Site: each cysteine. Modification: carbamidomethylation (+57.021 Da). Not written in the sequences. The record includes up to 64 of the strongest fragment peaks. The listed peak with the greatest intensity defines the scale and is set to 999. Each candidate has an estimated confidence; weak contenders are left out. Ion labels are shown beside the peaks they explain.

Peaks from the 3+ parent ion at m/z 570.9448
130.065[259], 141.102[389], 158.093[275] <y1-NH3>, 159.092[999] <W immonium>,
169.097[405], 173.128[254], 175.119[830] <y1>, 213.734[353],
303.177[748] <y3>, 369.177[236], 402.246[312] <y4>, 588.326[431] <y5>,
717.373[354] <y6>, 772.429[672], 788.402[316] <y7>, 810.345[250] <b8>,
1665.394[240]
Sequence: ATEHAGENLAEWVGAR
How sure: 0.90
Calculated monoisotopic mass: 1709.8121 Da
Mass error: +0.2 ppm
Matched intensity: 62%
Precursor neutral mass: 1709.813 Da

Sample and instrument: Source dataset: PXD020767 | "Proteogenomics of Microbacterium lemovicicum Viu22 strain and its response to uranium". The material is from Microbacterium sp. LEw-1055. Sample conditions: strain: Viu22. Digestion protease: trypsin. The instrument used was Q Exactive HF.